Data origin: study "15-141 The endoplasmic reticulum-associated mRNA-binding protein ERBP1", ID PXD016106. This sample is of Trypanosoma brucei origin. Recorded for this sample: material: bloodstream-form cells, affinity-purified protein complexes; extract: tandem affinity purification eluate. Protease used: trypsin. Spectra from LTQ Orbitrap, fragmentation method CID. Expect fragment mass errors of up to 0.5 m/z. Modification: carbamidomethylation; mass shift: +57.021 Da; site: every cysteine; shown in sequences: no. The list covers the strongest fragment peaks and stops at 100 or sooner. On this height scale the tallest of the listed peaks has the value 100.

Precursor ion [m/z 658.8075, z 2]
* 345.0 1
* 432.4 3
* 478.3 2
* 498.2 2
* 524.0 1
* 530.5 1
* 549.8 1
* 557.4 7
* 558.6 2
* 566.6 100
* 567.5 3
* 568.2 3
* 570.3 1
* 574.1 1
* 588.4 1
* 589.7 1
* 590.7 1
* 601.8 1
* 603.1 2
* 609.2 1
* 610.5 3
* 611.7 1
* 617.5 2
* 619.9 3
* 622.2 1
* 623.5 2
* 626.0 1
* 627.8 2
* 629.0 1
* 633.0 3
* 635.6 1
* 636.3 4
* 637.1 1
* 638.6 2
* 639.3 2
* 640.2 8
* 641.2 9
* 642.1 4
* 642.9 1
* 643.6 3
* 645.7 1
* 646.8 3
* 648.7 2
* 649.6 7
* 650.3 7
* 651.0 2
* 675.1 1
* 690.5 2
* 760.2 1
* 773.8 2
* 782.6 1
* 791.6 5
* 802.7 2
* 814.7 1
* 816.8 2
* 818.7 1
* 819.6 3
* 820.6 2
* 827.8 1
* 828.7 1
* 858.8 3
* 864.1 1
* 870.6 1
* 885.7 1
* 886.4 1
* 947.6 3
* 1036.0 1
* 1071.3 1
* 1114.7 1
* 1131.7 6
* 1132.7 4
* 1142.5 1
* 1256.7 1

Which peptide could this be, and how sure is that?
#1 ANPSQEEESVAR: confident, 99%

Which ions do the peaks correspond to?
432.4 = y4, 566.6 = y10(2+), 610.5 = b6-NH3, 690.5 = y6, 819.6 = y7, 947.6 = y8, 1131.7 = y10, 1132.7 = y10 isotope

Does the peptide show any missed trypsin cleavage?
No, none.

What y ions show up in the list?
y4, y6, y7, y8 and y10.

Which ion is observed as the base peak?
You are looking at y10(2+) at m/z 566.6, which corresponds to the last 10 residues (PSQEEESVAR), charge 2+.